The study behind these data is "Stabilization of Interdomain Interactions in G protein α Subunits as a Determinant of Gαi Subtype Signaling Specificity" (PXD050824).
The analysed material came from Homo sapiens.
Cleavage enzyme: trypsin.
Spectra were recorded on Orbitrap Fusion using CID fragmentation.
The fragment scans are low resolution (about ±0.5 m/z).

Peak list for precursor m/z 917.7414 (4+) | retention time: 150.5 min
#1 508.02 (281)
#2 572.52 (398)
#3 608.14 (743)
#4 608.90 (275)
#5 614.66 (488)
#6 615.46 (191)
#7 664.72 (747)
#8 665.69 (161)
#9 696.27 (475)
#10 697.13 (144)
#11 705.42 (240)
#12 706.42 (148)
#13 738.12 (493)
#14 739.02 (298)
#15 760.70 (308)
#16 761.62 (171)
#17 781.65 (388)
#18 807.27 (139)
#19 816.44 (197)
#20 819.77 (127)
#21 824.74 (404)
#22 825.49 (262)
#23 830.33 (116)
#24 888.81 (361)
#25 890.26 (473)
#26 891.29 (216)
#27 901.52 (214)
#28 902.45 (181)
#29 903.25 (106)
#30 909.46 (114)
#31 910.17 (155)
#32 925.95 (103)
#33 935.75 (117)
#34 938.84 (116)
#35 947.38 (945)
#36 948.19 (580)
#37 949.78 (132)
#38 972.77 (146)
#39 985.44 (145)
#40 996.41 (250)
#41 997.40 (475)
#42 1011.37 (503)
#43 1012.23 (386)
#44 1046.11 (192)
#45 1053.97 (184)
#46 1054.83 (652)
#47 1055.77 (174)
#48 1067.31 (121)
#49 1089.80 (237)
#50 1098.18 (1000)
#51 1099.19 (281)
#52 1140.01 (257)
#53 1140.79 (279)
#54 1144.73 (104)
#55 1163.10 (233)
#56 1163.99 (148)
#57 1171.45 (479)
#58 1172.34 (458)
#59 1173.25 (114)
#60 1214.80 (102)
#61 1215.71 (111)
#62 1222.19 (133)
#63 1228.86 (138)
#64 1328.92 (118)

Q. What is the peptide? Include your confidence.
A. (tmt)-TFNLPVLEALFSDVNMQEYPDLIHIYK(tmt)
Estimated confidence: secure, 99%

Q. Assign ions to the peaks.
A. [(614.66, "y_8^2+"), (760.70, "y_10^2+"), (824.74, "y_11^2+"), (890.26, "y_12^2+"), (947.38, "y_13^2+"), (1053.97, "y_15^2+"), (1171.45, "y_17^2+"), (705.42, "b_4"), (901.52, "b_6"), (1214.80, "b_9"), (888.81, "b_14^2+"), (1011.37, "b_16^2+"), (664.72, "y_14^3+ or b_10^2+"), (996.41, "y_14^2+ or b_7-H2O")]

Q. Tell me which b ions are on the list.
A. b4, b6, b9, b14 and b16.

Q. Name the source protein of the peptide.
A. Nuclear autoantigen Sp-100 (SP100, P23497), residues 116 to 142.

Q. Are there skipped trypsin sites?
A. None present.